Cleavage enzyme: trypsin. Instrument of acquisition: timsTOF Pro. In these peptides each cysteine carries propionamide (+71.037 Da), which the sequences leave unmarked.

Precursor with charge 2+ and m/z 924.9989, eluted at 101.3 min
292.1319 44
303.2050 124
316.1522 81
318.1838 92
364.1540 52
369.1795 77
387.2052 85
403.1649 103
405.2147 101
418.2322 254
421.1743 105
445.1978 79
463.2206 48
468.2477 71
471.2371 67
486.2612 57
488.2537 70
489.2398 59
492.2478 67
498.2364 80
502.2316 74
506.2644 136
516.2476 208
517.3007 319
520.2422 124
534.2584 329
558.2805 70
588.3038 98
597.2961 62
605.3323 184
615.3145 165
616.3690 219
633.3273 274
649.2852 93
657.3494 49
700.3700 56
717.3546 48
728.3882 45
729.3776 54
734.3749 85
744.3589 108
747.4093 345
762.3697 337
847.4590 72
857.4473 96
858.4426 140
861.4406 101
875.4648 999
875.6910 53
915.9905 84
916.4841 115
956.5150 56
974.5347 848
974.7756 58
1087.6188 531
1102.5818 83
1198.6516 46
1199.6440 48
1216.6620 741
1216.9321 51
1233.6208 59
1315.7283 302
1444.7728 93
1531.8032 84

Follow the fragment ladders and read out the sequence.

Precursor at m/z 924.9989 and 2+, hence neutral mass 1847.983 Da.

Starting from water plus a proton (19.018), the y series reads from the C-terminus:
y? 303.2050: +284.1872 = maybe K + R; order not shown
y? 418.2322: +115.0272 = D
y? 517.3007: +99.0685 = V
y? 616.3690: +99.0683 = V
y? 747.4093: +131.0403 = M
y? 1087.6188: +340.2095 = a stretch that the mass alone does not identify
y? 1216.6620: +129.0432 = E
y? 1315.7283: +99.0663 = V
y? 1444.7728: +129.0445 = E
y? 1531.8032: +87.0304 = S
Gap from the last y ion to MH+: 317.19 = a stretch that the mass alone does not identify

b-ion ladder, read starting at the N-terminus, from a single proton (1.007):
b? 318.1838: +317.1765 = a stretch that the mass alone does not identify
b? 405.2147: +87.0309 = S
b? 534.2584: +129.0437 = E
b? 633.3273: +99.0689 = V
b? 762.3697: +129.0424 = E
b? 875.4648: +113.0951 = L/I
b? 974.5347: +99.0699 = V
b? 1102.5818: +128.0471 = Q
b? 1233.6208: +131.0390 = M

Result: [317.1765 Da]SEVELVQMVVD[284.1872 Da], incomplete where a mass is shown. Any L could be I.

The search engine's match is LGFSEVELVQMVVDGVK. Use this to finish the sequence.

LGF weighs 317.174, for the gap of 317.1765.
GVK weighs 284.185, for the gap of 284.1872.
Its calculated mass is 1847.970 Da, and the precursor gives 1847.983.

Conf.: 99%
Explained peaks:
292.1319  int(GFS)
303.2050  y3
316.1522  int(SEV)
318.1838  b3
364.1540  int(FSE)
387.2052  b4-H2O
405.2147  b4
418.2322  y4
421.1743  int(GFSE)
445.1978  int(SEVE)
463.2206  int(FSEV)
506.2644  a5
516.2476  b5-H2O
517.3007  y5
534.2584  b5
605.3323  a6
615.3145  b6-H2O
616.3690  y6
633.3273  b6
734.3749  a7
744.3589  b7-H2O
747.4093  y7
762.3697  b7
847.4590  a8
857.4473  b8-H2O
858.4426  y8-NH3
875.4648  b8
915.9905  precursor-H2O²⁺
916.4841  precursor-NH3²⁺
956.5150  b9-H2O
974.5347  b9
1087.6188  y10
1102.5818  b10
1198.6516  y11-H2O
1199.6440  y11-NH3
1216.6620  y11
1233.6208  b11
1315.7283  y12
1444.7728  y13
1531.8032  y14